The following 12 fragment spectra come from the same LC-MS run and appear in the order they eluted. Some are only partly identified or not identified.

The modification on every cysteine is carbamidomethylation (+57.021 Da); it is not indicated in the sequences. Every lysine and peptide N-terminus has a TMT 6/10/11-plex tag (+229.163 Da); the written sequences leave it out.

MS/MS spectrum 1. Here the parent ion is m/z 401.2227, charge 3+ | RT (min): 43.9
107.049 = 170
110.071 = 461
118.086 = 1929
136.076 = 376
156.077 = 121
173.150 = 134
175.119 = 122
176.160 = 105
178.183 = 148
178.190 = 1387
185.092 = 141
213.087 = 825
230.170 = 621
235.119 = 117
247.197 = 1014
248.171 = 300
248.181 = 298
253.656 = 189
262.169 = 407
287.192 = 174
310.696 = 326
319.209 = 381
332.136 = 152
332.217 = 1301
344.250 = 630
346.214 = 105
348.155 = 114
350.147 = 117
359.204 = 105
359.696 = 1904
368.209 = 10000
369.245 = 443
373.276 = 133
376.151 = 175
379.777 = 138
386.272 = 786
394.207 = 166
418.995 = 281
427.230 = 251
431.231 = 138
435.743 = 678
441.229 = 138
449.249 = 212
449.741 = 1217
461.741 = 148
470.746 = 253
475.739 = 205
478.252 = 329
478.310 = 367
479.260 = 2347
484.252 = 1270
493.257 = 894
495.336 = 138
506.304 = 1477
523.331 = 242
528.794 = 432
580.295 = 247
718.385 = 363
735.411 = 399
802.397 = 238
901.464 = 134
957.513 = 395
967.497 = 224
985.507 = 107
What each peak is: [(118.086, "y1 +V"), (386.272, "b1 +R"), (523.331, "b2 +H"), (262.169, "b2^2+"), (310.696, "b3^2+ +P"), (735.411, "b4 +D"), (368.209, "b4^2+"), (449.741, "b5^2+ +Y"), (985.507, "b6 +S"), (493.257, "b6^2+"), (506.304, "b2-NH3"), (253.656, "b2-NH3^2+"), (718.385, "b4-NH3"), (359.204, "b4-H2O^2+"), (359.696, "b4-NH3^2+"), (441.229, "b5-NH3^2+"), (967.497, "b6-H2O"), (484.252, "b6-H2O^2+"), (495.336, "a2"), (957.513, "a6"), (185.092, "internal PD-CO"), (213.087, "internal PD"), (235.119, "internal HP"), (350.147, "internal HPD"), (376.151, "internal PDY"), (110.071, "immonium H"), (136.076, "immonium Y"), (230.170, "intact tag")]
Possible identities:
- RHPDYSVV (confidence 99%)

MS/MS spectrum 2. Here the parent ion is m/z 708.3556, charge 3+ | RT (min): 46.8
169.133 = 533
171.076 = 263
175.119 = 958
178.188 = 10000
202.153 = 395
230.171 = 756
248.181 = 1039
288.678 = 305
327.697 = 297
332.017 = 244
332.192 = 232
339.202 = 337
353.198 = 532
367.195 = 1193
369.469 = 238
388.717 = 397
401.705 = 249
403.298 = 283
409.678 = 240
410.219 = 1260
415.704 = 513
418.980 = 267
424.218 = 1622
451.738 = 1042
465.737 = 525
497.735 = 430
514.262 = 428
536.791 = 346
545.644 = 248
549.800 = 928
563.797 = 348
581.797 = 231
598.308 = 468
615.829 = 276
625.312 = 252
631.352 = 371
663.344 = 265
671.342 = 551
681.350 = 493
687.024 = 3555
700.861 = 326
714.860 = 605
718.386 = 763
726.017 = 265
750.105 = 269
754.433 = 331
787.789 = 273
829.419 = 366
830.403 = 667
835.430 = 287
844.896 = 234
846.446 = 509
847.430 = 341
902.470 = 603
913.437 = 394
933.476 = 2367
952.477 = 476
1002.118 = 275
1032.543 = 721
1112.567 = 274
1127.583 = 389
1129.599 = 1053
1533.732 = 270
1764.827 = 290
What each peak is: [(175.119, "y1 +R"), (631.352, "y5"), (718.386, "y6 +S"), (846.446, "y7 +Q"), (933.476, "y8 +S"), (1032.543, "y9 +V"), (1129.599, "y10 +P"), (367.195, "b3^2+ +RW[Dioxidation]E"), (847.430, "b4 +N"), (424.218, "b4^2+"), (497.735, "b5^2+ +M[Oxidation]"), (1112.567, "y10-NH3"), (829.419, "b4-H2O"), (830.403, "b4-NH3"), (415.704, "b4-NH3^2+"), (687.024, "p-CH4SO^3+"), (230.171, "intact tag")]
Possible identities:
- RW[Dioxidation]ENM[Oxidation]PVSQSLQTNR (confidence 85%)

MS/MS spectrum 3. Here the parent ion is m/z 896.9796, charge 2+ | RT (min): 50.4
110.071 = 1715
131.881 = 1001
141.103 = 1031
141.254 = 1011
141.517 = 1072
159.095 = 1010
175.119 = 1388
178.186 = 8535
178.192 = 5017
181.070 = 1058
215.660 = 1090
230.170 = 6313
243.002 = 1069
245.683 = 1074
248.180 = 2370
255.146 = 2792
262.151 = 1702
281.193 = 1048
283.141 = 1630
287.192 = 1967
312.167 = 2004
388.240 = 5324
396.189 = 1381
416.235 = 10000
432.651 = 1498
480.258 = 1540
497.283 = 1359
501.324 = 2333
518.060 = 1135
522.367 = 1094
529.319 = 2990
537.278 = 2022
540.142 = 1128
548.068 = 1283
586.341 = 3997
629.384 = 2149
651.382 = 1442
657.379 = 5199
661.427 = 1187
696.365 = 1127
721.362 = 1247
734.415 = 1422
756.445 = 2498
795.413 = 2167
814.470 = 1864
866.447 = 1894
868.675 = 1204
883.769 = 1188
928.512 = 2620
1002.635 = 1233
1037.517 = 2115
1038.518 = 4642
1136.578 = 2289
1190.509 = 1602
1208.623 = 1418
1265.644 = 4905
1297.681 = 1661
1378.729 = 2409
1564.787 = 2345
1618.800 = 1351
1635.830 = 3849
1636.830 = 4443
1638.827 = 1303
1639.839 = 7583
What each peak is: [(175.119, "y1 +R"), (497.283, "y5"), (795.413, "y9"), (866.447, "y10 +A"), (1037.517, "y12 +GN"), (1136.578, "y13 +V"), (287.192, "b1 +G"), (416.235, "b2 +E"), (529.319, "b3 +I"), (586.341, "b4 +G"), (657.379, "b5 +A"), (756.445, "b6 +V"), (255.146, "y2-NH3"), (312.167, "y3-NH3"), (480.258, "y5-NH3"), (537.278, "y6-NH3"), (721.362, "y8-NH3"), (388.240, "a2"), (501.324, "a3"), (629.384, "a5"), (283.141, "internal GPAG"), (230.170, "intact tag")]
Possible identities:
- GEIGAVGNAGP[Oxidation]AGPAGPR (confidence 70%)

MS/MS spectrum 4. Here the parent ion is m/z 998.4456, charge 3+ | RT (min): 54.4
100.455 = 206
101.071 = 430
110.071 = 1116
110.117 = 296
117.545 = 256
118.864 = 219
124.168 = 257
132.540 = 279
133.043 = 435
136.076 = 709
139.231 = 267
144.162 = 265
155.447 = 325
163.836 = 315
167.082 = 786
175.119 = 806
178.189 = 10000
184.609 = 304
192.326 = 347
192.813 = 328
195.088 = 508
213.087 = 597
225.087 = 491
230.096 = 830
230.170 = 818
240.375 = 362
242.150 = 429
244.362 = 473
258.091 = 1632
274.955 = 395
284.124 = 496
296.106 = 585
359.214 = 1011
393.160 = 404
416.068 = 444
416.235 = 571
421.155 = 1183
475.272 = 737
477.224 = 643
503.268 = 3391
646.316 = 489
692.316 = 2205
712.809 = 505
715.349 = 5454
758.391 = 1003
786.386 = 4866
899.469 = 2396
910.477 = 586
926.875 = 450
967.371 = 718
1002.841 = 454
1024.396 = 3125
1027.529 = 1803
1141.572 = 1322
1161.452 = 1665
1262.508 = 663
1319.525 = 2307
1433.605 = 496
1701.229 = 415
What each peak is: [(175.119, "y1 +R"), (477.224, "y4 +AAC"), (692.316, "y6 +TN"), (967.371, "y8 +CD"), (1024.396, "y9 +G"), (1161.452, "y10 +H"), (1262.508, "y11 +T"), (1319.525, "y12 +G"), (926.875, "y16^2+"), (359.214, "b1 +E"), (416.235, "b2 +G"), (503.268, "b3 +S"), (715.349, "b5 +PD"), (786.386, "b6 +A"), (899.469, "b7 +L"), (1027.529, "b8 +Q"), (1141.572, "b9 +N"), (475.272, "a3"), (758.391, "a6"), (195.088, "internal HG"), (213.087, "internal PD"), (230.096, "internal PC-CO"), (242.150, "internal LQ"), (258.091, "internal PC"), (284.124, "internal PDA"), (421.155, "internal PCY"), (101.071, "immonium Q"), (110.071, "immonium H"), (133.043, "immonium C(cam)"), (136.076, "immonium Y"), (230.170, "intact tag")]
Possible identities:
- EGSPDALQNPCYIGTHGCDTNAACR (confidence 99%)

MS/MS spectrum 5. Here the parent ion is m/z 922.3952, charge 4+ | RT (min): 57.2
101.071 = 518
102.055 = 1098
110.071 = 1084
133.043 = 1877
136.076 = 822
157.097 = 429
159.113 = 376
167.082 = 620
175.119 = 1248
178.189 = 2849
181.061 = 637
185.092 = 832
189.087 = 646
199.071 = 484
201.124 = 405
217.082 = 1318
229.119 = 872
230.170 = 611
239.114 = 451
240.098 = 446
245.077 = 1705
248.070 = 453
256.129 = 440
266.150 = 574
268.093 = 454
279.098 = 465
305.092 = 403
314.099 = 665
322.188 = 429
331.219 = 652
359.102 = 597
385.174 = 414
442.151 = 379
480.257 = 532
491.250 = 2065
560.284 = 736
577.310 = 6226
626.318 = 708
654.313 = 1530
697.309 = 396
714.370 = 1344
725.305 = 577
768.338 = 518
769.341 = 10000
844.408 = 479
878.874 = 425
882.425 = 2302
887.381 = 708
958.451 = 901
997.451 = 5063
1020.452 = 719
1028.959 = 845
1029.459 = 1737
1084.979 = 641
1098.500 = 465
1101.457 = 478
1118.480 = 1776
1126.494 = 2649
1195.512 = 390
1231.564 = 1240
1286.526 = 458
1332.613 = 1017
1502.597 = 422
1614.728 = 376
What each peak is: [(175.119, "y1 +R"), (322.188, "y2 +F"), (480.257, "y4 +GT"), (577.310, "y5 +P"), (844.408, "y7 +NH[Oxidation]"), (958.451, "y8 +N"), (1118.480, "y9 +C"), (1231.564, "y10 +I"), (1332.613, "y11 +T"), (887.381, "y15^2+"), (1028.959, "y18^2+ +PSV"), (331.219, "b1 +T"), (491.250, "b2 +C"), (654.313, "b3 +Y"), (769.341, "b4 +D"), (882.425, "b5 +I"), (997.451, "b6 +D"), (1126.494, "b7 +E"), (1286.526, "b8 +C"), (1502.597, "b10 +SE"), (560.284, "y5-NH3"), (1101.457, "y9-NH3"), (878.874, "y15-NH3^2+"), (1020.452, "y18-NH3^2+"), (626.318, "a3"), (1098.500, "a7"), (157.097, "internal PS-CO"), (167.082, "internal PS-H2O"), (185.092, "internal PS"), (189.087, "internal SE-CO"), (199.071, "internal SE-H2O"), (201.124, "internal DI-CO"), (217.082, "internal SE"), (229.119, "internal DI"), (239.114, "internal HT"), (245.077, "internal DE"), (248.070, "internal CS"), (256.129, "internal PGT"), (279.098, "internal YD"), (305.092, "internal CGS"), (442.151, "internal CGSH"), (101.071, "immonium Q"), (102.055, "immonium E"), (110.071, "immonium H"), (133.043, "immonium C(cam)"), (136.076, "immonium Y"), (230.170, "intact tag"), (1029.459, "y18^2+ iso1")]
Possible identities:
- TCYDIDECSEQPSVCGSHTICNNH[Oxidation]PGTFR (confidence 35%)

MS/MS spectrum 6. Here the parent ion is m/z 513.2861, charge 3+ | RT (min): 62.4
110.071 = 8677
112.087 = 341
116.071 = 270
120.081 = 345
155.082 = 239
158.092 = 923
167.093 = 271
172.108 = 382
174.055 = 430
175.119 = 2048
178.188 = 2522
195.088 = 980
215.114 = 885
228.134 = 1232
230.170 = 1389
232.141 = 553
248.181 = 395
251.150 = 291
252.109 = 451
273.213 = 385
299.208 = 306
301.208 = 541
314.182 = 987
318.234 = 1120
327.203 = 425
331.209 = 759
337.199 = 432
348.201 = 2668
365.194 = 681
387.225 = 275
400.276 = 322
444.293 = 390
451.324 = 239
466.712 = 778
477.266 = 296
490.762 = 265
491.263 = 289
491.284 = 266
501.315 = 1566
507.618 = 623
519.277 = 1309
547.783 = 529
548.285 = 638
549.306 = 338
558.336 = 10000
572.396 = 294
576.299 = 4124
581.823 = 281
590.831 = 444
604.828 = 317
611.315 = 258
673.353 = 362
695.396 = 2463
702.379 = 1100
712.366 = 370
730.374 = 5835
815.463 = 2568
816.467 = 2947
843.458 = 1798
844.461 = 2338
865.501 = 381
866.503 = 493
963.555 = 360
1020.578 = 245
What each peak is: [(175.119, "y1 +R"), (232.141, "y2 +G"), (331.209, "y3 +V"), (444.293, "y4 +I"), (501.315, "y5 +G"), (558.336, "y6 +G"), (695.396, "y7 +H"), (348.201, "y7^2+"), (865.501, "y9 +GL"), (301.208, "b1 +A"), (519.277, "b2 +W[Dioxidation]"), (576.299, "b3 +G"), (673.353, "b4 +P"), (730.374, "b5 +G"), (843.458, "b6 +L"), (490.762, "b7^2+ +H"), (547.783, "b9^2+ +GG"), (158.092, "y1-NH3"), (215.114, "y2-NH3"), (314.182, "y3-NH3"), (712.366, "b5-H2O"), (273.213, "a1"), (491.284, "a2"), (702.379, "a5"), (815.463, "a6"), (155.082, "internal GP"), (167.093, "internal HG-CO"), (195.088, "internal HG"), (228.134, "internal GGI"), (251.150, "internal LH"), (252.109, "internal HGG"), (327.203, "internal GGIV"), (365.194, "internal GLHG"), (110.071, "immonium H"), (112.087, "immonium R-NH3"), (230.170, "intact tag"), (491.263, "b7^2+ iso1"), (548.285, "b9^2+ iso1")]
Possible identities:
- AW[Dioxidation]GPGLHGGIVGR (confidence 90%)

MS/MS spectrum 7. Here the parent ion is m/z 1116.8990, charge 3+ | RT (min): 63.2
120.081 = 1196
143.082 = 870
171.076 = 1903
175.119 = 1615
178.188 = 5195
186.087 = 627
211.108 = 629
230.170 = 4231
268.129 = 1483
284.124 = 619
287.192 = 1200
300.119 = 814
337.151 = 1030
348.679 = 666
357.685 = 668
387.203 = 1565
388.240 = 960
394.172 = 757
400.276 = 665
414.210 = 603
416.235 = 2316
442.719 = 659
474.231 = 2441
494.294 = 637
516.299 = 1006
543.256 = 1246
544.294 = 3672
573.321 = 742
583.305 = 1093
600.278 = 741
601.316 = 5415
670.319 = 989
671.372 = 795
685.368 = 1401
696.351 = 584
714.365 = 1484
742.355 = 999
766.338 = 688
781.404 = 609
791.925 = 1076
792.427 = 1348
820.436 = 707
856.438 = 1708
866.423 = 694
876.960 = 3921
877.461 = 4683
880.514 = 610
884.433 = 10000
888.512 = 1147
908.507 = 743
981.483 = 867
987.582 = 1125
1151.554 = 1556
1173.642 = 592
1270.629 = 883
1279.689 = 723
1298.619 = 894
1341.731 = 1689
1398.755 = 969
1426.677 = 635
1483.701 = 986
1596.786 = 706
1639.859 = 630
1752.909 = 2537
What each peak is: [(175.119, "y1 +R"), (474.231, "y4 +P[Oxidation]GE"), (888.512, "y6 +GK"), (987.582, "y7 +V"), (494.294, "y7^2+"), (1173.642, "y9 +GE"), (1341.731, "y11 +PA"), (671.372, "y11^2+"), (1398.755, "y12 +G"), (791.925, "y14^2+ +PS"), (1639.859, "y15 +G"), (820.436, "y15^2+"), (1752.909, "y16 +P[Oxidation]"), (876.960, "y16^2+"), (287.192, "b1 +G"), (416.235, "b2 +E"), (544.294, "b3 +Q"), (601.316, "b4 +G"), (714.365, "b5 +P[Oxidation]"), (884.433, "b7 +P[Oxidation]G"), (981.483, "b8 +P"), (1151.554, "b10 +P[Oxidation]G"), (1298.619, "b11 +F"), (1426.677, "b12 +Q"), (1483.701, "b13 +G"), (1596.786, "b14 +L"), (583.305, "b4-H2O"), (696.351, "b5-H2O"), (866.423, "b7-H2O"), (388.240, "a2"), (516.299, "a3"), (573.321, "a4"), (856.438, "a7"), (1270.629, "a11"), (143.082, "internal GP[Oxidation]-CO"), (171.076, "internal GP[Oxidation]"), (186.087, "internal QG"), (211.108, "internal PP[Oxidation]"), (268.129, "internal P[Oxidation]GP"), (284.124, "internal GP[Oxidation]P[Oxidation]"), (300.119, "internal P[Oxidation]GE"), (543.256, "internal PP[Oxidation]GFQ"), (600.278, "internal PP[Oxidation]GFQG"), (120.081, "immonium F"), (230.170, "intact tag"), (792.427, "y14^2+ iso1"), (877.461, "y16^2+ iso1")]
Possible identities:
- GEQGP[Oxidation]P[Oxidation]GPP[Oxidation]GFQGLP[Oxidation]GPSGPAGEVGKP[Oxidation]GER (confidence 75%)

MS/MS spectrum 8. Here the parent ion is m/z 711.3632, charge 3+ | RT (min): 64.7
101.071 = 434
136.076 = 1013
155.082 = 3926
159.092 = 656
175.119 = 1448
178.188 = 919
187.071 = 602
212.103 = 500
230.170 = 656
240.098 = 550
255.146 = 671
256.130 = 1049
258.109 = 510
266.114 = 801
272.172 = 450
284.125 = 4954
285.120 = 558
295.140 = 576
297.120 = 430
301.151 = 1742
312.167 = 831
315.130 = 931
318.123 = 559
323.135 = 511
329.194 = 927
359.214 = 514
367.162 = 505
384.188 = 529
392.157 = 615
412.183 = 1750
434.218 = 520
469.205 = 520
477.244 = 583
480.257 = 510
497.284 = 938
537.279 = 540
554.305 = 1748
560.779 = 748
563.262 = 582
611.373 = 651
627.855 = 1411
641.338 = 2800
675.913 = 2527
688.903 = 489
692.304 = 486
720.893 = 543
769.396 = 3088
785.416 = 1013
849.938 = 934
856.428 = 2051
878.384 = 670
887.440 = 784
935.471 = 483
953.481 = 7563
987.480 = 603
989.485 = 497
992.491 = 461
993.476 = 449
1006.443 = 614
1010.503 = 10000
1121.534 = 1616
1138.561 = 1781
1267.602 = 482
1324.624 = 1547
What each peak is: [(175.119, "y1 +R"), (434.218, "y3 +VC"), (563.262, "y4 +E"), (692.304, "y5 +E"), (878.384, "y6 +W"), (1006.443, "y7 +Q"), (887.440, "y14^2+"), (359.214, "b1 +E"), (627.855, "b9^2+"), (720.893, "b10^2+ +W"), (785.416, "b11^2+ +E"), (849.938, "b12^2+ +E"), (318.123, "y2-NH3"), (611.373, "b3-NH3"), (101.071, "immonium Q"), (159.092, "immonium W"), (230.170, "intact tag")]
Possible identities:
- EIRPNSTVQWEEVCR (confidence 90%)

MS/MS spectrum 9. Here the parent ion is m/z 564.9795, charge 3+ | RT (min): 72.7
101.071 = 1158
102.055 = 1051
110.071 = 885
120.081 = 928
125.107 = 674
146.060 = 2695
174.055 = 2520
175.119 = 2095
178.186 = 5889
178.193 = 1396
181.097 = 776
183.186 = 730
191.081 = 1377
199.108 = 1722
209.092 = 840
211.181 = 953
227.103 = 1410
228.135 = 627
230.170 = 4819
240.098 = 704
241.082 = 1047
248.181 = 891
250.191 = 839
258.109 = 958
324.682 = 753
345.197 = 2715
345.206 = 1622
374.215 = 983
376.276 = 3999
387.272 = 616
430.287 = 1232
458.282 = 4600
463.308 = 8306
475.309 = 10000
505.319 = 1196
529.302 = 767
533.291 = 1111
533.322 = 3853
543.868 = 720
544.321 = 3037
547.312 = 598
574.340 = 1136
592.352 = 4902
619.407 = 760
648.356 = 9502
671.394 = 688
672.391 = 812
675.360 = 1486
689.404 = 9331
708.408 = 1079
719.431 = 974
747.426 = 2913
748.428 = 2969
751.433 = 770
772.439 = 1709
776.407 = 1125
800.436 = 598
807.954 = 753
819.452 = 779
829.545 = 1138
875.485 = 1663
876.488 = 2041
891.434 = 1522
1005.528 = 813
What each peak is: [(376.276, "y1 +K"), (463.308, "y2 +S"), (592.352, "y3 +E"), (689.404, "y4 +P"), (345.206, "y4^2+"), (345.197, "b1 +D"), (458.282, "b2 +I"), (648.356, "b3 +W[Trp->Kynurenin]"), (747.426, "b4 +V"), (875.485, "b5 +Q"), (574.340, "y3-H2O"), (671.394, "y4-H2O"), (800.436, "y5-H2O"), (430.287, "a2"), (719.431, "a4"), (199.108, "internal EP-CO"), (209.092, "internal EP-H2O"), (227.103, "internal EP"), (228.135, "internal VQ"), (240.098, "internal QE-H2O"), (258.109, "internal QE"), (101.071, "immonium Q"), (102.055, "immonium E"), (230.170, "intact tag")]
Possible identities:
- DIW[Trp->Kynurenin]VQEPESK (confidence 90%)

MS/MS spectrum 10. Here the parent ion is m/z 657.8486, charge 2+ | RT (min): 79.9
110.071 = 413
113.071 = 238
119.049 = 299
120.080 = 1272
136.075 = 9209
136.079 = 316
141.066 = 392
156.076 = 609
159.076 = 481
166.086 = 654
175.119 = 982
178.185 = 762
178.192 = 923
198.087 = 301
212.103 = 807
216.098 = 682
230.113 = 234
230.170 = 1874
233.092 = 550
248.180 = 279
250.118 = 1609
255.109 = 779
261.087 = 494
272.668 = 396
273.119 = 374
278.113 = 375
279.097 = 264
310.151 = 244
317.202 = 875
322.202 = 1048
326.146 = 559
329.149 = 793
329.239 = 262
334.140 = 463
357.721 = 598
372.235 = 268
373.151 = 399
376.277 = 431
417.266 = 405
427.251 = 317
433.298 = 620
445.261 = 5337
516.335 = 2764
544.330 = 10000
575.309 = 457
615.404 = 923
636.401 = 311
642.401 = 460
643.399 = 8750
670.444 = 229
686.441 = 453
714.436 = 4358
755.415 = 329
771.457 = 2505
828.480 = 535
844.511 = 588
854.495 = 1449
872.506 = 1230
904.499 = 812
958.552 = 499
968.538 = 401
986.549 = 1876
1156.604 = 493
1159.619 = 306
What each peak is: [(166.086, "y1 +F"), (329.149, "y2 +Y"), (317.202, "b1 +S"), (445.261, "b2 +Q"), (544.330, "b3 +V"), (643.399, "b4 +V"), (714.436, "b5 +A"), (771.457, "b6 +G"), (872.506, "b7 +T"), (986.549, "b8 +N"), (427.251, "b2-H2O"), (854.495, "b7-H2O"), (968.538, "b8-H2O"), (417.266, "a2"), (516.335, "a3"), (615.404, "a4"), (686.441, "a5"), (844.511, "a7"), (958.552, "a8"), (141.066, "internal GT-H2O"), (159.076, "internal GT"), (198.087, "internal TN-H2O"), (212.103, "internal AGT-H2O"), (216.098, "internal TN"), (230.113, "internal AGT"), (250.118, "internal NY-CO"), (255.109, "internal GTN-H2O"), (273.119, "internal GTN"), (278.113, "internal NY"), (120.080, "immonium F"), (136.075, "immonium Y"), (230.170, "intact tag")]
Possible identities:
- SQVVAGTNYF (confidence 99%)

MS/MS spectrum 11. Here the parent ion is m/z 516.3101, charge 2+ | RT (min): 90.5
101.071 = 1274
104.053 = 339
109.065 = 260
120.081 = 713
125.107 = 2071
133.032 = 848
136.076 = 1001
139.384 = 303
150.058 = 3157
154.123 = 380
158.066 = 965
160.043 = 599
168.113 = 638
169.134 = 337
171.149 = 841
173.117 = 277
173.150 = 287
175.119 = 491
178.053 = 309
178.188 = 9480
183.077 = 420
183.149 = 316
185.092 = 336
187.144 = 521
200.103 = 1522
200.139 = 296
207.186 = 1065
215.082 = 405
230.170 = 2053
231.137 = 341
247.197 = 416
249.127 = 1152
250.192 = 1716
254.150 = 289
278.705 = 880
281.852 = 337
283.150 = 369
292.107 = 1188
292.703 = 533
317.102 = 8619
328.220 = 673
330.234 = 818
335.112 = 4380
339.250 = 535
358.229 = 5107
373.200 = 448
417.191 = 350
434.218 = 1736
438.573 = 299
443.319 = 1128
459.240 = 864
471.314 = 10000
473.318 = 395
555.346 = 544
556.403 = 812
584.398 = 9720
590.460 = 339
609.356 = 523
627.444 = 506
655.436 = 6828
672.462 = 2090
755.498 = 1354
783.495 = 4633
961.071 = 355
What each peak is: [(150.058, "y1 +M"), (249.127, "y2 +V"), (358.229, "b1 +Q"), (471.314, "b2 +L"), (584.398, "b3 +I"), (655.436, "b4 +A"), (783.495, "b5 +Q"), (330.234, "a1"), (443.319, "a2"), (556.403, "a3"), (627.444, "a4"), (755.498, "a5"), (200.103, "internal AQ"), (101.071, "immonium Q"), (104.053, "immonium M"), (230.170, "intact tag")]
Possible identities:
- QLIAQVM (confidence 98%)

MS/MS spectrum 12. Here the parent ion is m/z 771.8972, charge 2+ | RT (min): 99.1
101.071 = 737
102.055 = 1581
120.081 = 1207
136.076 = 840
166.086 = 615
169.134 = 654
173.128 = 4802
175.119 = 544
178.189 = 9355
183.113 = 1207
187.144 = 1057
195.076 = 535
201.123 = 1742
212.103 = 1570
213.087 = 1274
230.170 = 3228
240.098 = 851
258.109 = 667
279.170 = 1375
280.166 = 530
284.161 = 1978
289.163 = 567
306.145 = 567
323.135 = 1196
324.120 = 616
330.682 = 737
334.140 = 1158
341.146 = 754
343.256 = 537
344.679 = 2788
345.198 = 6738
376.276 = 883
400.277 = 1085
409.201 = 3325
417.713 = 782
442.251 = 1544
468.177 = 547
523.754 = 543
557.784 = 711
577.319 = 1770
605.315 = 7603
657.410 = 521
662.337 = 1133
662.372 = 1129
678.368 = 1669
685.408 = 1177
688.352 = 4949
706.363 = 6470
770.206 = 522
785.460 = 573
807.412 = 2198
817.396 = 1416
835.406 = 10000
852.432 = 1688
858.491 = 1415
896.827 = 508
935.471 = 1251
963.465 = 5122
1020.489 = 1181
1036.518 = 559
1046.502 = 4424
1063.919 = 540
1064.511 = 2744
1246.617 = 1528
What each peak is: [(166.086, "y1 +F"), (279.170, "y2 +L"), (345.198, "b1 +D"), (442.251, "b2 +P"), (605.315, "b3 +Y"), (706.363, "b4 +T"), (835.406, "b5 +E"), (963.465, "b6 +Q"), (1064.511, "b7 +T"), (688.352, "b4-H2O"), (817.396, "b5-H2O"), (1046.502, "b7-H2O"), (1246.617, "b9-H2O"), (577.319, "a3"), (678.368, "a4"), (807.412, "a5"), (935.471, "a6"), (1036.518, "a7"), (173.128, "internal IS-CO"), (183.113, "internal IS-H2O"), (201.123, "internal IS"), (240.098, "internal EQ-H2O"), (258.109, "internal EQ"), (101.071, "immonium Q"), (102.055, "immonium E"), (120.081, "immonium F"), (136.076, "immonium Y"), (230.170, "intact tag")]
Possible identities:
- DPYTEQTISLF (confidence 99%)

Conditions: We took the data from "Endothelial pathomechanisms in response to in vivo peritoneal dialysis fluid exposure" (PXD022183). This one is from Homo sapiens. The study examines how exposure to conventional glucose-based peritoneal dialysis fluid changes the proteome of peritoneal vascular endothelium. Omental arterioles were micro-dissected from biopsies of children on peritoneal dialysis and of age-matched controls with normal renal function, then compared by TMT multiplexed proteomics; a parallel in vitro endothelial cell model tested dialysis fluid with and without alanyl-glutamine. The protein sample was treated with trypsin for digestion. Fragmentation by HCD; spectra measured on Q Exactive.